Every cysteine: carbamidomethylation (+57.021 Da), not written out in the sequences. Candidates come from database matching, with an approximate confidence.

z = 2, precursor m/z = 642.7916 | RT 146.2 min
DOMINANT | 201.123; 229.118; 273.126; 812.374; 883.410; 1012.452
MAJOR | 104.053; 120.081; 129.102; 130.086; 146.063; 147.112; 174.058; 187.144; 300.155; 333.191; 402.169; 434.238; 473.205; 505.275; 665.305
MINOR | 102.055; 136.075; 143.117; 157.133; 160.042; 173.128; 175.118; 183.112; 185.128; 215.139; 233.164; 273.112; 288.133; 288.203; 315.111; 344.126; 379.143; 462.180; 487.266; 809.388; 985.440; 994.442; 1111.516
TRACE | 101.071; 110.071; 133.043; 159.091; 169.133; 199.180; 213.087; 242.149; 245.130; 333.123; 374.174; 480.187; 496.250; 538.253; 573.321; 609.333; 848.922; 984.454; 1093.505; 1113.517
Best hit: [+42.0106]-MVEAFCATWK
Certainty: very high
Mods: acetylation on the N-terminus
Monoisotopic mass: 1283.5679 Da
Precursor error: +0.6 ppm
Protein match: Fatty acid-binding protein, brain (FABP7, O15540)
Precursor neutral mass: 1283.569 Da
Peak labels: y1 at 147.11; y2 at 333.19; y3 at 434.24; y4 at 505.28; y5 at 665.31; y6 at 812.37; y7 at 883.41; y8 at 1012.45; y9 at 1111.52; b1 at 174.06; b2 at 273.13; b3 at 402.17; b4 at 473.21; y1-18 at 129.10; y1-17 at 130.09; y4-18 at 487.27; y8-18 at 994.44; y9-18 at 1093.51; a1 at 146.06; a2 at 245.13; a3 at 374.17; internal VE-28 at 201.12; internal VE at 229.12; internal TW at 288.13; internal VEA at 300.16; internal CAT-18 at 315.11; internal CAT at 333.12; internal AFC at 379.14; internal FCAT at 480.19; imm(E) at 102.06; imm(M) at 104.05; imm(F) at 120.08; imm(C(cam)) at 133.04; imm(W) at 159.09

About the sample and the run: The biological material was derived from Homo sapiens. Peptides were produced with trypsin as the protease. The technique used to fragment the peptides was HCD.